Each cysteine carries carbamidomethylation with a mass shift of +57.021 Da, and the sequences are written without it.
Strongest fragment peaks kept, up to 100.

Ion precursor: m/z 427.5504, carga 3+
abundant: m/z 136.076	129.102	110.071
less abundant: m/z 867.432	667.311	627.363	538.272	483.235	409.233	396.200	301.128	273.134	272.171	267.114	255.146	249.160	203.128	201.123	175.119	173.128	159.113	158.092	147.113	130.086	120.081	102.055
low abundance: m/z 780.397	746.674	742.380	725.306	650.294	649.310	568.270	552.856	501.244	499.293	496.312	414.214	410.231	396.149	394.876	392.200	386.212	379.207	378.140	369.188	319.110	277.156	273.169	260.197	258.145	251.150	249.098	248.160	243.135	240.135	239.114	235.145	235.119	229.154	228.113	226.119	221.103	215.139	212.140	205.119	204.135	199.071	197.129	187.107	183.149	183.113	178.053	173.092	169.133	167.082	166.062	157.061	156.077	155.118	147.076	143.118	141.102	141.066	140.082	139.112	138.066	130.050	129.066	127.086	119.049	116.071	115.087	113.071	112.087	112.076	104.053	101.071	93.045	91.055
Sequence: HYLSLEEHPR
Match probability: 99%
Theoretical neutral mass: 1279.6309 Da
Mass error: -1.2 ppm
Intensity explained: 59%
Bond coverage: 8 of 9
Neutral mass: 1279.629 Da
Order taken from the database: H1-Y2
Peak annotations: 110.07 = imm H | 136.08 = imm Y | 175.12 = y1+ | 272.17 = y2+ | 102.06 = imm E | 301.13 = b2+ | 273.13 = a2+ | 201.12 = int LS | 409.23 = y3+ | 667.31 = y5+ | 538.27 = y4+ | 255.15 = y2-NH3+ | 483.24 = b4-H2O+ | 396.20 = b3-H2O+ | 249.16 = int YL-CO | 173.13 = int LS-CO | 158.09 = y1-NH3+ | 867.43 = y7+ | 112.09 = imm R-NH3 | 501.24 = b4+ | 183.11 = int LS-H2O | 780.40 = y6+ | 215.14 = int LE-CO | 414.21 = b3+ | 277.16 = int YL | 396.15 = int EEH | 649.31 = y5-H2O+ | 243.14 = int LE | 205.12 = y3++ | 650.29 = y5-NH3+ | 235.12 = int HP | 378.14 = int EEH-H2O | 392.20 = y3-NH3+

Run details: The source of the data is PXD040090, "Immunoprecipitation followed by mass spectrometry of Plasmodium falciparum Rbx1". Organism(s): Plasmodium falciparum 3D7. Sample conditions: genotype: episomal PfRbx1-myc expression; treatment: Myc-Trap immunoprecipitation; extract: anti-Myc immunoprecipitate eluate. Enzyme: trypsin. Fragmentation was carried out by HCD, with Q Exactive HF as the instrument.